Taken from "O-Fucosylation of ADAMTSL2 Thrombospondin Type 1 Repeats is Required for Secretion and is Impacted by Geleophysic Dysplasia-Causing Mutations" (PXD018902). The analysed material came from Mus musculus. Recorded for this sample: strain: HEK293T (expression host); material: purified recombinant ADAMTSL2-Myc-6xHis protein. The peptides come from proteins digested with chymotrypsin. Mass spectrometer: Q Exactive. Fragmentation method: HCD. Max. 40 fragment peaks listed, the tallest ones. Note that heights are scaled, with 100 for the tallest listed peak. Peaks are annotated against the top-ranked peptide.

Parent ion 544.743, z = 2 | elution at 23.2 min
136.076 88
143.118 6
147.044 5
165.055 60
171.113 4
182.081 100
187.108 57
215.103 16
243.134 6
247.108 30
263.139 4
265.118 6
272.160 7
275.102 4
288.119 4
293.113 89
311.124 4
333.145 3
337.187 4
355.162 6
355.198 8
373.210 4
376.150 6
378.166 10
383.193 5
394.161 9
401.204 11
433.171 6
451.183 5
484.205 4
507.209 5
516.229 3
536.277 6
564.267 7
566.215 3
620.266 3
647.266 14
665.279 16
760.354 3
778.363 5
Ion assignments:
182.08,y1
311.12,y2
215.10,b2
378.17,b3
507.21,b4
665.28,b6
778.36,b7
293.11,y2-H2O
564.27,y5-H2O
647.27,b6-H2O
760.35,b7-H2O
187.11,a2
143.12,internal GI-CO
171.11,internal GI
243.13,internal IE
263.14,internal VY
272.16,internal TGI
288.12,internal ETG
376.15,internal YET-H2O
394.16,internal YET
401.20,internal ETGI
451.18,internal YETG
136.08,immonium Y
Candidates:
  DVYETGIEY | 99%
Theoretical neutral mass: 1087.4710 Da
Explained intensity: 74%
Source protein: ADAMTS-like protein 2 (Adamtsl2, Q7TSK7)
Position in protein: 291-299
Taxon: Mus musculus
Order not shown by the fragments: D1-V2, T5-G6